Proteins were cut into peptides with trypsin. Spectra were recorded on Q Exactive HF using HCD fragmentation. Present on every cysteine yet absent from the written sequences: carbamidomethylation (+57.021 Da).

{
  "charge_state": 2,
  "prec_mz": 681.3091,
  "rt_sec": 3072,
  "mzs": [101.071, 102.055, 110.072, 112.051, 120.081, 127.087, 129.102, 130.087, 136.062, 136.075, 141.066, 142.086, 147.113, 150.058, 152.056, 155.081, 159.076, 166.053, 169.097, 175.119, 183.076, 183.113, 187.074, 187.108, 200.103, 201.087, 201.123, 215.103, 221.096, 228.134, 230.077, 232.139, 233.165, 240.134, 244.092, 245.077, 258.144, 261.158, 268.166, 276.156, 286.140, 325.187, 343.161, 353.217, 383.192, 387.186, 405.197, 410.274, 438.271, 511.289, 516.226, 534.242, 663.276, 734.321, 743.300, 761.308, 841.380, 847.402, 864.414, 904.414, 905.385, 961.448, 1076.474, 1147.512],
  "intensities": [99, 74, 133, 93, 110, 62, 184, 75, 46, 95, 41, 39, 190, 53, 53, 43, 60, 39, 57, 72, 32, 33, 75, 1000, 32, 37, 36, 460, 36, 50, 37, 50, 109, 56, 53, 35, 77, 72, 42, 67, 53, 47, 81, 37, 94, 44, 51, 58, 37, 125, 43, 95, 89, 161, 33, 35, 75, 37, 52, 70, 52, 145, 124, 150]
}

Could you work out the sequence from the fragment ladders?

The precursor m/z of 681.3091 at charge 2+ translates to a neutral mass of 1360.604 Da.

Take water plus a proton (19.018) as the start and read the y series from the C-terminus:
y1 147.113: +128.095 = K
y2 276.156: +129.043 = E
y3 405.197: +129.041 = E
y4 534.242: +129.045 = E
y6 734.321: +200.079 = a gap that fits A + E (order open)
y7 847.402: +113.081 = L/I
y? 961.448: +114.046 = perhaps N, or G + G
y? 1076.474: +115.026 = D
y? 1147.512: +71.038 = A
Gap between the last y ion and the whole peptide (MH+): 214.10 = a gap that fits D + V (order open)

The b-ion series, read from the N-terminus, with a start of 1.007 (one proton):
b2 215.103: +214.096 = a gap that fits D + V (order open)
b3 286.140: +71.037 = A

Sequence with mass gaps: {214.096}AD{114.046}L{200.079}EEEK. L stands for leucine or isoleucine, which have the same mass.

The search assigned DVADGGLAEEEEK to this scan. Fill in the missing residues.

DV accounts for the 214.096 gap (calc. 214.095).
GG accounts for the 114.046 gap (calc. 114.043).
AE accounts for the 200.079 gap (calc. 200.080).
Calculated mass 1360.599 Da; observed 1360.604 Da.

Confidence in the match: 99%
Identified fragments:
  147.113 y1
  276.156 y2
  405.197 y3
  534.242 y4
  734.321 y6
  847.402 y7
  961.448 y9
  1076.474 y10
  1147.512 y11
  215.103 b2
  286.140 b3
  129.102 y1-H2O
  130.087 y1-NH3
  387.186 y3-H2O
  516.226 y4-H2O
  187.108 a2
  258.144 a3
  183.076 int AE-H2O
  201.087 int AE
  228.134 int GGL
  230.077 int DGG
  244.092 int ADG
  343.161 int VADG
  102.055 immonium E